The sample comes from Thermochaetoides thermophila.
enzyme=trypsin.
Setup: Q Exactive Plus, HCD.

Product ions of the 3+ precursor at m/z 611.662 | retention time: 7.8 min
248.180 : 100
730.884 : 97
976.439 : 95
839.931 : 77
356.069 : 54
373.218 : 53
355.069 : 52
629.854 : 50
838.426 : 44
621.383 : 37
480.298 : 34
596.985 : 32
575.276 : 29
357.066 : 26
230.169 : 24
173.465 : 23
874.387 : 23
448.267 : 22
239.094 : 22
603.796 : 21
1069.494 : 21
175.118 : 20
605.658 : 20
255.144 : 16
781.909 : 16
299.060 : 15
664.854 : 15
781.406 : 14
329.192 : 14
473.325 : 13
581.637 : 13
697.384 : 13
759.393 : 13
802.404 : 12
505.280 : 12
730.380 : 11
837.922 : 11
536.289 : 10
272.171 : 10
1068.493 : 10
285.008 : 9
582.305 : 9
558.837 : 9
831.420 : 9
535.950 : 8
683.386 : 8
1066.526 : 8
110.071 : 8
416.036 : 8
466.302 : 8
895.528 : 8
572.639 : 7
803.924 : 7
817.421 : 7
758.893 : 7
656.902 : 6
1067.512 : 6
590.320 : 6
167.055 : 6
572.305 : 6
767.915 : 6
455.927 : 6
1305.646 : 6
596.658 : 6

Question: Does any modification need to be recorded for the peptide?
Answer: Yes. To report: a TMT 6/10/11-plex tag on the N-terminus and a TMT 6/10/11-plex tag on K5.

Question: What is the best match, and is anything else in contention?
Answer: [+229.1629]-SSTPK[+229.1629]PSDSDTPR
Confidence: firm

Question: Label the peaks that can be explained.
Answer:
ion	m/z
y1	175.118
intact tag	230.169
y2-NH3	255.144
y2	272.171
y3	373.218
b5++	480.298
b3	505.280
y5	575.276
precursor-H2O+++	605.658
b8++	629.854
y10++	664.854
b10++	730.884
y12++	758.893
b11++	781.406
b11++ M+1	781.909
y8	874.387

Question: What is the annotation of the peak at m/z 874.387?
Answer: The peak at m/z 874.387 is assigned to y8, which represents the last 8 residues (PSDSDTPR), charge 1+.

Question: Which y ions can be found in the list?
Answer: y1, y2, y3, y5, y8, y10 and y12.

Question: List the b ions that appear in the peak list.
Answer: b3, b5, b8, b10 and b11.

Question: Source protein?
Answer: glycogenin glucosyltransferase (CTHT_0028360, G0S7J4, Chaetomium thermophilum), residues 384 to 396.